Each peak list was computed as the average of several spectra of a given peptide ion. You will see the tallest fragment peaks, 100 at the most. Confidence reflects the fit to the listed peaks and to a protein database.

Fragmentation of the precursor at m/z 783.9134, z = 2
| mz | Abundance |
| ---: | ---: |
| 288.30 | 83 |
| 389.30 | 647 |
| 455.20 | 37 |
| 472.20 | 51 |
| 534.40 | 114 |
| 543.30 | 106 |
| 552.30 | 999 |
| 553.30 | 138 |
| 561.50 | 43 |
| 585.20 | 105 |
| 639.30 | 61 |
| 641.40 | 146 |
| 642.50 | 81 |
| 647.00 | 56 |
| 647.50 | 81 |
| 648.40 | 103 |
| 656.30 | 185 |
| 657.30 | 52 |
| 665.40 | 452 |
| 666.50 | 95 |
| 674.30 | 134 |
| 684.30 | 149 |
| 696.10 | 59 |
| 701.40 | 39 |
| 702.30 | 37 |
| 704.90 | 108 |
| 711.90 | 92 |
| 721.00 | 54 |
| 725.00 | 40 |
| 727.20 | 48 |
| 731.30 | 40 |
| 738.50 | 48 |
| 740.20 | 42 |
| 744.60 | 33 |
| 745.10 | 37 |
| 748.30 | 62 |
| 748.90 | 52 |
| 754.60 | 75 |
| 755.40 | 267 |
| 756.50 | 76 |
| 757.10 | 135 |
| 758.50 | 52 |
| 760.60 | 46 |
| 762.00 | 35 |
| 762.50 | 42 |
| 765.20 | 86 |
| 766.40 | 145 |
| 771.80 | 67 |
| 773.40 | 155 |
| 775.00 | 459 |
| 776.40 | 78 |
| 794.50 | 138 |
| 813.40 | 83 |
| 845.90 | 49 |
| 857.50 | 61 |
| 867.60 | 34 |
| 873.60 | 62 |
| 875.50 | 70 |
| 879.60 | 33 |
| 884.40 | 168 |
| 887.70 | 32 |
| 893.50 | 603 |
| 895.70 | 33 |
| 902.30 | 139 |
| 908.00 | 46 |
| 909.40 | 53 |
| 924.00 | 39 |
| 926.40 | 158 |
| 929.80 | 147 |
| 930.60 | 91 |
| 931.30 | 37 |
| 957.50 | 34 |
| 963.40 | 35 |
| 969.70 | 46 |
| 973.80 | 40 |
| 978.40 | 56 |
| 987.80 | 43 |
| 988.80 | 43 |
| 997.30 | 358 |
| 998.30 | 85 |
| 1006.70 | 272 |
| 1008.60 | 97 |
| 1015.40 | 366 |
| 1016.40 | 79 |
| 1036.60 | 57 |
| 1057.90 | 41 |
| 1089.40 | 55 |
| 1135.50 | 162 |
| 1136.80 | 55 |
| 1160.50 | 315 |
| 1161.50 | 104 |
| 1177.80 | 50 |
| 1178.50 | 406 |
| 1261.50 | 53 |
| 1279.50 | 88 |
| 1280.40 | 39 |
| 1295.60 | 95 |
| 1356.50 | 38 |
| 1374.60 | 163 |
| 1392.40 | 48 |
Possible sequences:
1) ASIC(cam)EIVELYTLR | 99%
Modified residues: carbamidomethylation on C4 | Chemical formula: C69H115N17O22S | Matched intensity: 63% | Backbone bonds with an ion: 10 of 12 | From protein: Importin-alpha re-exporter (kap109, O13671) | Location: 261-273
Ions assigned: 288.30 is y(2), 389.30 is y(3), 543.30 is b(5)-H2O, 552.30 is y(4), 553.30 is y(4) 13C, 648.40 is y(5)-NH3 or y(10)++, 656.30 is b(6)-H2O, 657.30 is b(6)-H2O 13C, 665.40 is y(5), 666.50 is y(5) 13C, 674.30 is b(6), 704.90 is y(11)++, 755.40 is b(7)-H2O, 756.50 is b(7)-H2O 13C, 773.40 is b(7), 775.00 is parent-H2O++, 776.40 is y(6)-H2O, 794.50 is y(6), 875.50 is y(7)-H2O, 884.40 is b(8)-H2O, 893.50 is y(7), 902.30 is b(8), 1006.70 is y(8), 1015.40 is b(9), 1016.40 is b(9) 13C, 1135.50 is y(9), 1160.50 is b(10)-H2O, 1161.50 is b(10)-H2O 13C, 1178.50 is b(10), 1261.50 is b(11)-H2O, 1279.50 is b(11), 1280.40 is b(11) 13C, 1295.60 is y(10), 1374.60 is b(12)-H2O

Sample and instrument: Sample from Schizosaccharomyces pombe. The fragments were produced by CID. Expect fragment mass errors of up to 0.5 m/z.